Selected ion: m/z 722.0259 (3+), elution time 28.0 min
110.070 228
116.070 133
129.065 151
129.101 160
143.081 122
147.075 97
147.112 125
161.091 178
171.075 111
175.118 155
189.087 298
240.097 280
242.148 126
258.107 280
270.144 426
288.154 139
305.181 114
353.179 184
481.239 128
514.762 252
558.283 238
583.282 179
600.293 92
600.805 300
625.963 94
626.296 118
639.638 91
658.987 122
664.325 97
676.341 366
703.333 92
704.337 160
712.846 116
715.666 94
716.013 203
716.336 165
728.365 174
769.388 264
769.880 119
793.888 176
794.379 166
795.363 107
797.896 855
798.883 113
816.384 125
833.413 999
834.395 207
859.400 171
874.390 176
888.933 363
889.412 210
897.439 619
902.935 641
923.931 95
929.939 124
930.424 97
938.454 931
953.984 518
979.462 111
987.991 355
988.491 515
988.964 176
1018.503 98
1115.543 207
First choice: EQLQAGWSVHPGAQTDRQR
ID confidence: good, 90%
Runners-up: n/a
Modifications: none | Formula: C91H142N32O30 | Source protein: Rabphilin-3A (Rph3a, P47708)
Annotated peaks:
110.07	Imm-H
175.12	y1
240.10	b2-H2O
258.11	b2
353.18	b3-H2O
481.24	b4-H2O
514.76	y9²⁺
676.34	y12²⁺
716.01	precursor-H2O³⁺
769.39	y13²⁺
795.36	b7-H2O
797.90	y14²⁺
833.41	y15²⁺
888.93	y16-NH3²⁺
897.44	y16²⁺
953.98	y17²⁺

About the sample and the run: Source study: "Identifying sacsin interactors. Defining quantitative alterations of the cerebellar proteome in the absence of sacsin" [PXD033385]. Species in the dataset: Homo sapiens and Mus musculus. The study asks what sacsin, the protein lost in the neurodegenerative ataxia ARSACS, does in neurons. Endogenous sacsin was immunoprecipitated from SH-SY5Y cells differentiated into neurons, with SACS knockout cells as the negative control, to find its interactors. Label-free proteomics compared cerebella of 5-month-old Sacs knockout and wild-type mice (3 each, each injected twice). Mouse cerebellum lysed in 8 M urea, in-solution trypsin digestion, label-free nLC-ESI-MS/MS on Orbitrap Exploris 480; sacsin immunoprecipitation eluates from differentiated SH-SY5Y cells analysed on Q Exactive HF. Experimental condition: strain: C57BL/6; material: cerebellum; genotype: Sacs knockout; extract: whole tissue lysate (8 M urea); method: Orbitrap Exploris 480. The digestion used trypsin. Fragmentation | HCD.